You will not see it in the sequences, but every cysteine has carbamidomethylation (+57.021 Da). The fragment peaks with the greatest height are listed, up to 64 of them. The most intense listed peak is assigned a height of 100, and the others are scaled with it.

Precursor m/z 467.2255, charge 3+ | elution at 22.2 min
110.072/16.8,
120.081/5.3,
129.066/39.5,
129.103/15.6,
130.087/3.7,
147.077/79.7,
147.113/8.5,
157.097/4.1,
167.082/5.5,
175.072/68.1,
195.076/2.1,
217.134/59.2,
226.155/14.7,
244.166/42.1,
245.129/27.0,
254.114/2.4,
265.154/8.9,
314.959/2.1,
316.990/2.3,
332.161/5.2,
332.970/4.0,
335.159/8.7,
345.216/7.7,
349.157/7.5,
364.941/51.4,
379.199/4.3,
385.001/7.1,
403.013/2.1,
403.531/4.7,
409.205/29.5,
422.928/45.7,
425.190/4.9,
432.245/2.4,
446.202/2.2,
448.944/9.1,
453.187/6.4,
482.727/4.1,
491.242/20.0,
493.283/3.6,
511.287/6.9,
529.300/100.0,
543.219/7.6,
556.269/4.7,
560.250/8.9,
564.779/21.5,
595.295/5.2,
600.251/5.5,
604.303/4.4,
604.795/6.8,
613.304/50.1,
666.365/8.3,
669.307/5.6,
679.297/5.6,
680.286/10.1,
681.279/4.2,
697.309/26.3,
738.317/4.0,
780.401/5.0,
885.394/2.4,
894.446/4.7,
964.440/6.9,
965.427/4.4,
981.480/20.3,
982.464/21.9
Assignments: 147.113 y1 +K | 244.166 y2 +P | 345.216 y3 +T | 432.245 y4 +S | 529.300 y5 +P | 265.154 y5 2+ | 666.365 y6 +H | 780.401 y7 +N | 894.446 y8 +N | 981.480 y9 +S | 491.242 y9 2+ | 564.779 y10 2+ +F | 613.304 y11 2+ +P | 409.205 y11 3+ | 175.072 b2 +SS | 129.103 y1-H2O | 130.087 y1-NH3 | 226.155 y2-H2O | 511.287 y5-H2O | 482.727 y9-NH3 2+ | 556.269 y10-NH3 2+ | 604.303 y11-H2O 2+ | 604.795 y11-NH3 2+ | 254.114 b3-H2O | 147.077 a2 | 217.134 int PF-CO | 245.129 int PF | 332.161 int SPF | 446.202 int PFSN | 453.187 int SNNH | 560.250 int PFSNN | 697.309 int PFSNNH | 110.072 Imm-H | 120.081 Imm-F
Interpretation: SSPFSNNHPSTPK - very high
PTMs: none
Molecular formula: C60H90N18O21
Mass error: +1.3 ppm
Explained intensity: 70%
Bonds covered: 11 of 12
Protein match: Chondrosarcoma-associated gene 1 protein (CSAG1, Q6PB30)
Neutral mass: 1398.655 Da

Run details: Origin (species): Homo sapiens. Frag. method: HCD.